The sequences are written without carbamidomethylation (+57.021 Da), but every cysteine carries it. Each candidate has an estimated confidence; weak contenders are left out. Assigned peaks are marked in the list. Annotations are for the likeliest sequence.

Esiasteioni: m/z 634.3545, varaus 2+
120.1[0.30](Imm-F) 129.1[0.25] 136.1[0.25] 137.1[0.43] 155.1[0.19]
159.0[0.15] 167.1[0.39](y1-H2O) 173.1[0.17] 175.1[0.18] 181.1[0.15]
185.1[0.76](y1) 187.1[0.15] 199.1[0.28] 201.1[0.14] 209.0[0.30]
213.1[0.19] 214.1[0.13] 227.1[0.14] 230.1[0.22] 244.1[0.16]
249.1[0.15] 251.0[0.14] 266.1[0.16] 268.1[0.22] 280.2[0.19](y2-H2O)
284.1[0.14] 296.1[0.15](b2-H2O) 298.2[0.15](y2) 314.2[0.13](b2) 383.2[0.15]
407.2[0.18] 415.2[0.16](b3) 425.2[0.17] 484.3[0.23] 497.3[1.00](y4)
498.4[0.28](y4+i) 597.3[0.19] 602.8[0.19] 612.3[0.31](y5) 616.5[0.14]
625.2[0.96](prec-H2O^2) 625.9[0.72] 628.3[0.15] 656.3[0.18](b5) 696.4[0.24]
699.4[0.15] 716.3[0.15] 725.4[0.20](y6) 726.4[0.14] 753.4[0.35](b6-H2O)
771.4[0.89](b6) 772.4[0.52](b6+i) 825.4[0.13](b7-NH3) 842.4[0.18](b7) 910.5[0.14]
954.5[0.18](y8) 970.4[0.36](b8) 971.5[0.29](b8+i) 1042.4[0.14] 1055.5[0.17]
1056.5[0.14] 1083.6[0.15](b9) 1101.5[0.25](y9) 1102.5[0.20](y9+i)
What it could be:
  R[+10.0083]FTQLDAQLR[+10.0083] | 99%
Monoisotopic mass: 1266.6948 Da; Mass error: -0.2 ppm; Backbone bonds with an ion: 9 of 9; Protein match: RNA polymerase II elongation factor ELL (ELL, P55199)

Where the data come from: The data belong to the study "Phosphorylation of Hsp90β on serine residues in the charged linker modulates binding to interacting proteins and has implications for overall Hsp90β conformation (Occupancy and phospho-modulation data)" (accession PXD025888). This sample is of Homo sapiens origin. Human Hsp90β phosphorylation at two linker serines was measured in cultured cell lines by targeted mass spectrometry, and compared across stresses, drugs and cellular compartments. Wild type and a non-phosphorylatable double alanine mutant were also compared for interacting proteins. Spectra were acquired on Orbitrap Fusion. MS2 resolution: low (0.5 m/z tolerance).